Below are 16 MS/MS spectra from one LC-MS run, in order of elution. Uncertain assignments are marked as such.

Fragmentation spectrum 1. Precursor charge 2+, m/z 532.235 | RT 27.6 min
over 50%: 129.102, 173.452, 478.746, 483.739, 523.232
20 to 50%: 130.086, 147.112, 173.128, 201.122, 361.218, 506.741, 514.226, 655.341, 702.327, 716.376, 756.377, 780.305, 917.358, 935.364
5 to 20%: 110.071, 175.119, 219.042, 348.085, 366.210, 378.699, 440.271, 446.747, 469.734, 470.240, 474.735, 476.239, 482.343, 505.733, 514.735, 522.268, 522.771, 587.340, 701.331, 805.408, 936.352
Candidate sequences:
  C[+58.0055]GEEFRHK (90%)
Measured neutral mass: 1062.455 Da
Labelled peaks:
m/z 110.071: imm(H)
m/z 129.102: y1-H2O
m/z 130.086: y1-NH3
m/z 147.112: y1
m/z 219.042: b2
m/z 348.085: b3
m/z 440.271: y3
m/z 523.232: parent-H2O(2+)
m/z 587.340: y4
m/z 716.376: y5
m/z 917.358: b7

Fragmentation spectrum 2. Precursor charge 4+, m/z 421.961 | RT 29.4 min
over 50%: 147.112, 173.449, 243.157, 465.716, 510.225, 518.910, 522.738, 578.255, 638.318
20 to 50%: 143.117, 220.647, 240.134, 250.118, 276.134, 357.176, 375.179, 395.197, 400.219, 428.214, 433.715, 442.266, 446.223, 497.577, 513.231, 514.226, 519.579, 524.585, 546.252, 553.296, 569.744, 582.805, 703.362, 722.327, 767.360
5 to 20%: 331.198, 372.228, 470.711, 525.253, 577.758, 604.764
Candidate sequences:
  IKEAAQNYEKDM(ox)TK (99%)
Cleavages seen: 10 of 13
Measured neutral mass: 1683.815 Da
Labelled peaks:
m/z 147.112: y1
m/z 331.198: y3-CH4SO
m/z 375.179: y6-H2O(2+)
m/z 395.197: y3
m/z 400.219: internal KEAA
m/z 433.715: y7-CH4SO(2+)
m/z 442.266: b4
m/z 446.223: y4-CH4SO
m/z 465.716: y7(2+)
m/z 510.225: y4
m/z 514.226: y8-NH3(2+)
m/z 522.738: y8(2+)
m/z 524.585: y13(3+)
m/z 577.758: y9-H2O(2+)
m/z 578.255: y9-NH3(2+)
m/z 638.318: y5
m/z 703.362: y6-CH4SO
m/z 722.327: y12(2+)
m/z 767.360: y6

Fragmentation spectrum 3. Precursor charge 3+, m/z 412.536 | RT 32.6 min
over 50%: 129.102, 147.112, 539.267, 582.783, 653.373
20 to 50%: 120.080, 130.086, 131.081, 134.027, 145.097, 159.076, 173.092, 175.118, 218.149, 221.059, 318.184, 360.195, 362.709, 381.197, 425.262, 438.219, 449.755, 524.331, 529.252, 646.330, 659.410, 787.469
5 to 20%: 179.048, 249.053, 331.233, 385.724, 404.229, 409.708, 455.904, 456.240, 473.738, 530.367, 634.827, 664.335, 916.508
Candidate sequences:
  ASC[+58.0055]EQEKALAK (90%)
Measured neutral mass: 1234.586 Da
Labelled peaks:
m/z 129.102: y1-H2O
m/z 130.086: y1-NH3
m/z 131.081: a2
m/z 147.112: y1
m/z 159.076: b2
m/z 218.149: y2
m/z 331.233: y3
m/z 385.724: y7-NH3(2+)
m/z 449.755: y8-H2O(2+)
m/z 530.367: y5
m/z 539.267: y9(2+)
m/z 582.783: y10(2+)
m/z 659.410: y6
m/z 787.469: y7
m/z 916.508: y8

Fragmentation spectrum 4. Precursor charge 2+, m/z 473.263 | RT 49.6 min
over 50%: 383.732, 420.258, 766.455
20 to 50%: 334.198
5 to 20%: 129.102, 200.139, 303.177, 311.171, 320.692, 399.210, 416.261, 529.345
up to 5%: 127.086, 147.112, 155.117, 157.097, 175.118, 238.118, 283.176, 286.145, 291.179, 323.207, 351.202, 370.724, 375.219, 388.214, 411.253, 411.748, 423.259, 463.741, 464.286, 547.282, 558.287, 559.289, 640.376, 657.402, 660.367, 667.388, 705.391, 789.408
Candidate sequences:
  (ac)-M(ox)VQIIAGR (90%)
Cleavages seen: 5 of 7
Measured neutral mass: 944.511 Da
Labelled peaks:
m/z 175.118: y1
m/z 303.177: y3
m/z 320.692: y6-NH3(2+)
m/z 416.261: y4
m/z 529.345: y5
m/z 640.376: y6-NH3
m/z 657.402: y6

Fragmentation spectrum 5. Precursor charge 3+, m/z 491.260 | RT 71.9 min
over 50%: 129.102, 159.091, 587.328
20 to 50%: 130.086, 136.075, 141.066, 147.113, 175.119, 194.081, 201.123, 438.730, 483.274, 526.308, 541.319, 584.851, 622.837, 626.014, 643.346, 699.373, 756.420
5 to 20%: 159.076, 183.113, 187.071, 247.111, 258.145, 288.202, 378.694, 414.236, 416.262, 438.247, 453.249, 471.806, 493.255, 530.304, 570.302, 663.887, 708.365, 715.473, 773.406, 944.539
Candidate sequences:
  GEVKDIGWGNQIR (99%)
Cleavages seen: 8 of 12
Measured neutral mass: 1470.758 Da
Labelled peaks:
m/z 159.076: a2
m/z 159.091: imm(W)
m/z 175.119: y1
m/z 187.071: b2
m/z 258.145: a3
m/z 288.202: y2
m/z 378.694: y6-NH3(2+)
m/z 414.236: b4
m/z 416.262: y3
m/z 530.304: y4
m/z 570.302: y5-NH3
m/z 587.328: y5
m/z 643.346: y11(2+)
m/z 699.373: b7
m/z 773.406: y6

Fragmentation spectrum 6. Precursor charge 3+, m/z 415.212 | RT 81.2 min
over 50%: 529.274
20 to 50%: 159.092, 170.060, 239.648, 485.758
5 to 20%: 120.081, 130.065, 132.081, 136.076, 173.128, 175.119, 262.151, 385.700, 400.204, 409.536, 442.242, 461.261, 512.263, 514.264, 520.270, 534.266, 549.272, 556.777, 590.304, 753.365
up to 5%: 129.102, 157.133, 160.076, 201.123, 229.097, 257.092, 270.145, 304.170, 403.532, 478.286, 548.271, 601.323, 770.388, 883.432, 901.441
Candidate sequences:
  WSSLYEFRR (99%)
Cleavages seen: 7 of 8
Measured neutral mass: 1242.614 Da
Labelled peaks:
m/z 120.081: imm(F)
m/z 136.076: imm(Y)
m/z 159.092: imm(W)
m/z 173.128: internal SL-CO
m/z 175.119: y1
m/z 201.123: internal SL
m/z 239.648: y3(2+)
m/z 304.170: y4(2+)
m/z 385.700: y5(2+)
m/z 409.536: parent-NH3(3+)
m/z 442.242: y6(2+)
m/z 461.261: y3-NH3
m/z 478.286: y3
m/z 485.758: y7(2+)
m/z 520.270: y8-H2O(2+)
m/z 529.274: y8(2+)
m/z 590.304: y4-NH3
m/z 753.365: y5-NH3
m/z 770.388: y5

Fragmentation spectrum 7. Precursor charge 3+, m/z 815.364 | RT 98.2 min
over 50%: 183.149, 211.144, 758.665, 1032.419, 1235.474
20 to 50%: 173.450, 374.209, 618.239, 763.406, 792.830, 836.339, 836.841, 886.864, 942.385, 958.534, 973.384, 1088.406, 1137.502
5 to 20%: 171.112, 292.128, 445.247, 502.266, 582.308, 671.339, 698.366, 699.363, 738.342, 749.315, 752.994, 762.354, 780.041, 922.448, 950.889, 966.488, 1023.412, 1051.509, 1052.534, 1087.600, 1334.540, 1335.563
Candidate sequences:
  AVPIYQTSSYVFDDC[+58.0055]DHAQAR (90%)
Measured neutral mass: 2443.070 Da
Labelled peaks:
m/z 171.112: b2
m/z 183.149: internal PI-CO
m/z 211.144: internal PI
m/z 292.128: internal YQ
m/z 374.209: y3
m/z 445.247: y4
m/z 502.266: internal PIYQ
m/z 582.308: y5
m/z 618.239: y10(2+)
m/z 749.315: y12(2+)
m/z 758.665: y19(3+)
m/z 792.830: y13(2+)
m/z 836.339: y14(2+)
m/z 836.841: y14(2+)+i
m/z 886.864: y15(2+)
m/z 942.385: y16-NH3(2+)
m/z 950.889: y16(2+)
m/z 973.384: y8
m/z 1023.412: y17-H2O(2+)
m/z 1032.419: y17(2+)
m/z 1088.406: y9
m/z 1137.502: y19(2+)
m/z 1235.474: y10
m/z 1334.540: y11

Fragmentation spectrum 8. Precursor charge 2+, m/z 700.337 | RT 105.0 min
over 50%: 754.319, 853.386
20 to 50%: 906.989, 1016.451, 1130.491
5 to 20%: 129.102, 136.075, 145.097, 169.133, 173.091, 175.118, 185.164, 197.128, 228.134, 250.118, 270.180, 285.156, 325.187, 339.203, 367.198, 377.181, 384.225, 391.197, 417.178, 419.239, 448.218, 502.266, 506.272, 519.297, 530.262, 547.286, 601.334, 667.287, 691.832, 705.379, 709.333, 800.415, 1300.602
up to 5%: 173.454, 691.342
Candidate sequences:
  VGLNYVSC[+58.0055]SPFR (90%)
Measured neutral mass: 1398.659 Da
Labelled peaks:
m/z 129.102: a2
m/z 136.075: imm(Y)
m/z 175.118: y1
m/z 228.134: internal LN
m/z 270.180: b3
m/z 285.156: internal GLN
m/z 367.198: b4-NH3
m/z 377.181: internal NYV
m/z 384.225: b4
m/z 391.197: internal LNY
m/z 419.239: y3
m/z 448.218: internal GLNY
m/z 506.272: y4
m/z 530.262: b5-NH3
m/z 547.286: b5
m/z 667.287: y5
m/z 754.319: y6
m/z 853.386: y7
m/z 1016.451: y8
m/z 1130.491: y9
m/z 1300.602: y11

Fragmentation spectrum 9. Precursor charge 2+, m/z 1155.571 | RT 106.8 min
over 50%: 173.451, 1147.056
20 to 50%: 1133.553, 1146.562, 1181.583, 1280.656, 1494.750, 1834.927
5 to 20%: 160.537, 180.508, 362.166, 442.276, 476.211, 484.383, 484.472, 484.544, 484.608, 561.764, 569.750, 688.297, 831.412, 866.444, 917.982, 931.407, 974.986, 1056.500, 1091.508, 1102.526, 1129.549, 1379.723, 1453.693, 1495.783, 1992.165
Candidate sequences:
  TPYNPDKDVVFFENTTPGLR (90%)
Cleavages seen: 9 of 19
Measured neutral mass: 2309.127 Da
Labelled peaks:
m/z 362.166: b3
m/z 442.276: y4
m/z 476.211: b4
m/z 688.297: b6
m/z 931.407: b8
m/z 974.986: y17(2+)
m/z 1056.500: y18(2+)
m/z 1129.549: b10
m/z 1146.562: parent-H2O(2+)
m/z 1147.056: parent-NH3(2+)
m/z 1181.583: y10
m/z 1280.656: y11
m/z 1379.723: y12
m/z 1494.750: y13
m/z 1834.927: y16

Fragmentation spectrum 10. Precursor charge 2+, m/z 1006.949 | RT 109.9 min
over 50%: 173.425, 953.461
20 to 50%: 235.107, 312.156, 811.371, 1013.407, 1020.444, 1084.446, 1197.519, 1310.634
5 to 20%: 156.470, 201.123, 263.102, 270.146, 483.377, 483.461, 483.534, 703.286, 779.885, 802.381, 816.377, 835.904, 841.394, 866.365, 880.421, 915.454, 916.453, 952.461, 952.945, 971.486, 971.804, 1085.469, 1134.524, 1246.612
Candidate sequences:
  DFEPDVILAM(ox)GGGSAM(ox)DAGK (90%)
Cleavages seen: 7 of 19
Measured neutral mass: 2011.883 Da
Labelled peaks:
m/z 235.107: a2
m/z 263.102: b2
m/z 312.156: internal PDV
m/z 703.286: b6
m/z 802.381: y17-H2O(2+)
m/z 811.371: y17(2+)
m/z 816.377: b7
m/z 866.365: y10
m/z 1013.407: y11
m/z 1020.444: y12-CH4SO
m/z 1084.446: y12
m/z 1197.519: y13
m/z 1246.612: y14-CH4SO
m/z 1310.634: y14

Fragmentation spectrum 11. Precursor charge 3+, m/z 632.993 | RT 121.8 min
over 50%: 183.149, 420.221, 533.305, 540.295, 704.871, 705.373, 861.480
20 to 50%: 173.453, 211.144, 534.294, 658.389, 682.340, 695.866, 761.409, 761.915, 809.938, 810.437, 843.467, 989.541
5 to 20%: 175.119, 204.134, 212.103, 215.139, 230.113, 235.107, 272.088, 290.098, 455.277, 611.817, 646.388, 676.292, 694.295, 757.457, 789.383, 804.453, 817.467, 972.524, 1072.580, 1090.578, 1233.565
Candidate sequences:
  SSDFSGILTQGGTILGTSR (99%)
Cleavages seen: 9 of 18
Measured neutral mass: 1895.957 Da
Labelled peaks:
m/z 175.119: y1
m/z 272.088: b3-H2O
m/z 290.098: b3
m/z 420.221: y4
m/z 533.305: y5
m/z 646.388: y6
m/z 676.292: b7-H2O
m/z 789.383: b8-H2O
m/z 804.453: y8
m/z 843.467: y9-H2O
m/z 861.480: y9
m/z 989.541: y10
m/z 1072.580: y11-H2O
m/z 1090.578: y11
m/z 1233.565: b13-H2O

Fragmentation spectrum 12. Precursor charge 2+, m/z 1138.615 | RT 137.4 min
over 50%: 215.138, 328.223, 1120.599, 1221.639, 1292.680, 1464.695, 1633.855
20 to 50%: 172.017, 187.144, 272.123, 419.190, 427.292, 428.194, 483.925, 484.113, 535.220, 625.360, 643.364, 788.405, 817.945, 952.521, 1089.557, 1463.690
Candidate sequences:
  TIIVTDPMLATGGSGVAAVDFIK (90%)
Cleavages seen: 7 of 22
Measured neutral mass: 2275.215 Da
Labelled peaks:
m/z 187.144: a2
m/z 215.138: b2
m/z 328.223: b3
m/z 427.292: b4
m/z 625.360: b6-H2O
m/z 643.364: b6
m/z 1120.599: y12
m/z 1221.639: y13
m/z 1292.680: y14
m/z 1633.855: y17

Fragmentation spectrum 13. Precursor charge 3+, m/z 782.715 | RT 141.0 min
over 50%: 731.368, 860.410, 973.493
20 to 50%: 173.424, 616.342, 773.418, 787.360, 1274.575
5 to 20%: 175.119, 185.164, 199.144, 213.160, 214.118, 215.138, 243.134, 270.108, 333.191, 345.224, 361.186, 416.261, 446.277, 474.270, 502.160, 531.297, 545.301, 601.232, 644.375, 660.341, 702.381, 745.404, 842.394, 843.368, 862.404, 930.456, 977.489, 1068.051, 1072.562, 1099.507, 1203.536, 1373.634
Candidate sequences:
  AAAFLGLEPGDC[+58.0055]AVIEDAEAGIR (90%)
Measured neutral mass: 2345.123 Da
Labelled peaks:
m/z 175.119: y1
m/z 185.164: internal VI-CO
m/z 213.160: internal VI
m/z 214.118: b3
m/z 215.138: internal LE-CO
m/z 243.134: internal LE
m/z 270.108: internal PGD
m/z 333.191: a4
m/z 345.224: y3
m/z 361.186: b4
m/z 416.261: y4
m/z 446.277: a5
m/z 474.270: b5
m/z 502.160: internal PGDC[+58.0055]A
m/z 531.297: b6
m/z 545.301: y5
m/z 601.232: internal PGDC[+58.0055]AV
m/z 616.342: y6
m/z 644.375: b7
m/z 731.368: y7
m/z 773.418: b8
m/z 787.360: y15(2+)
m/z 842.394: y8-H2O
m/z 860.410: y8
m/z 973.493: y9
m/z 1072.562: y10
m/z 1203.536: b12
m/z 1274.575: b13
m/z 1373.634: b14

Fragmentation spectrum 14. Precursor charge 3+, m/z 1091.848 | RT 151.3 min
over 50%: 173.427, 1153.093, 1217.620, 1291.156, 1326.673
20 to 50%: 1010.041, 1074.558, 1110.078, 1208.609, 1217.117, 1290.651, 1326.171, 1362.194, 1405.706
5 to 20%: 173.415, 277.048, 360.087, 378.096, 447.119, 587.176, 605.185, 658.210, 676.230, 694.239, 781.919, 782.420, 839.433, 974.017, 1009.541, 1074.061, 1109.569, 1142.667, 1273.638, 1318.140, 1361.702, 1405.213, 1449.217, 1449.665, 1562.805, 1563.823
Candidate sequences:
  C[+58.0055]DTSSAAFQSAEAGLVDFTGDEASILGQIRR (90%)
Measured neutral mass: 3272.522 Da
Labelled peaks:
m/z 277.048: b2
m/z 360.087: b3-H2O
m/z 378.096: b3
m/z 447.119: b4-H2O
m/z 605.185: b6-H2O
m/z 676.230: b7-H2O
m/z 694.239: b7
m/z 781.919: y14(2+)
m/z 782.420: y14(2+)+i
m/z 839.433: y15(2+)
m/z 974.017: y18(2+)
m/z 1009.541: y19(2+)
m/z 1010.041: y19(2+)+i
m/z 1074.061: y20(2+)
m/z 1074.558: y20(2+)+i
m/z 1109.569: y21(2+)
m/z 1110.078: y21(2+)+i
m/z 1142.667: y10
m/z 1153.093: y22(2+)
m/z 1208.609: y23-NH3(2+)
m/z 1217.117: y23(2+)
m/z 1217.620: y23(2+)+i
m/z 1290.651: y24(2+)
m/z 1291.156: y24(2+)+i
m/z 1326.171: y25(2+)
m/z 1326.673: y25(2+)+i
m/z 1361.702: y26(2+)
m/z 1405.213: y27(2+)
m/z 1405.706: y27(2+)+i
m/z 1562.805: y14

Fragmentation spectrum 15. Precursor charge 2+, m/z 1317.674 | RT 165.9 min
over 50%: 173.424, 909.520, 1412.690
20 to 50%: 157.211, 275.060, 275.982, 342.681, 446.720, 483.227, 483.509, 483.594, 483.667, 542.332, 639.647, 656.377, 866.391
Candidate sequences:
  DISPNELINIIWSDDPGVNPGGALK (60%)
Measured neutral mass: 2633.333 Da
Labelled peaks:
m/z 542.332: y6
m/z 656.377: y7
m/z 909.520: y10
m/z 1412.690: y14

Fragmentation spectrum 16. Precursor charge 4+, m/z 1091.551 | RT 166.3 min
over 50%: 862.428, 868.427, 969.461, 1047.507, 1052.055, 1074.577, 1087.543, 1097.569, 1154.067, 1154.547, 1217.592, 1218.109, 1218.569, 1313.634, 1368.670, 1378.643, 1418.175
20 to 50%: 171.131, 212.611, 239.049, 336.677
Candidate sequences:
  KVNEDIYLVGVDALTEAVQNVLEDKQTGTVFNDHFSQAR (60%)
Measured neutral mass: 4362.175 Da
Labelled peaks:
m/z 862.428: b7
m/z 868.427: y15(2+)
m/z 1074.577: b9
m/z 1087.543: y19-H2O(2+)
m/z 1217.592: y21(2+)
m/z 1378.643: y12

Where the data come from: Proteins were cut into peptides with trypsin. Acquisition was done on Orbitrap Fusion.